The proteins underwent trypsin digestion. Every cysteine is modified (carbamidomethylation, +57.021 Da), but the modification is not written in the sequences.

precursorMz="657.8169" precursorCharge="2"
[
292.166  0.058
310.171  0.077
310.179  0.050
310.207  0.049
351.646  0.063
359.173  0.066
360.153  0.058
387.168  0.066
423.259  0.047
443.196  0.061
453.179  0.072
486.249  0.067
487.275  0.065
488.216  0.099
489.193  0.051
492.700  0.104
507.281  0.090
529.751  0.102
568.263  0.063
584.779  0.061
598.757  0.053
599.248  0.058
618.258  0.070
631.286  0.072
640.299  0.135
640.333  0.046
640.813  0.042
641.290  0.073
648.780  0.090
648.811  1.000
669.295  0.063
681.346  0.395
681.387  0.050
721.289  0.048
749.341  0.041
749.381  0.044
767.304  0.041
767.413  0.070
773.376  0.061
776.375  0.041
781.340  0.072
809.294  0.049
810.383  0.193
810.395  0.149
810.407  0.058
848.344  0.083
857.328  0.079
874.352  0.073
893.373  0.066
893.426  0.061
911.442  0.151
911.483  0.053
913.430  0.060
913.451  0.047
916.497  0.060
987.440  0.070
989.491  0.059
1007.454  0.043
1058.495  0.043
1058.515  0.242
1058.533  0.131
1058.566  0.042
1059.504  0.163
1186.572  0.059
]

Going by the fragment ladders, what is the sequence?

The precursor's neutral mass is 1313.619 Da, given m/z 657.8169 and charge 2+.

y fragments, read from the C-terminus, starting with one water and one proton (19.018):
y2 310.179: +291.161 = a gap (could be K + Y, in either order)
y3 423.259: +113.080 = L/I
y5 681.346: +258.087 = tentatively E + E
y6 810.383: +129.037 = E
y7 911.442: +101.059 = T
y8 1058.495: +147.053 = F
y9 1186.572: +128.077 = Q
Remainder from the last y ion to MH+: 128.05 = Q

Partial sequence: QQFTE<gap 258.087>L<gap 291.161>. Any L could be I.

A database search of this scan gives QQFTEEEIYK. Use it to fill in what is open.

258.087 Da is EE, whose residues add up to 258.085.
291.161 Da is YK, whose residues add up to 291.158.
Calculated mass 1313.614 Da; observed 1313.619 Da.

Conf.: confident
Annotated peaks:
m/z 310.179: y2
m/z 423.259: y3
m/z 681.346: y5
m/z 810.383: y6
m/z 911.442: y7
m/z 1058.495: y8
m/z 529.751: y8++
m/z 1186.572: y9
m/z 292.166: y2-H2O
m/z 893.426: y7-H2O
m/z 584.779: y9-H2O++
m/z 387.168: b3-NH3
m/z 488.216: b4-NH3
m/z 874.352: b7-H2O
m/z 987.440: b8-H2O
m/z 648.811: precursor-H2O++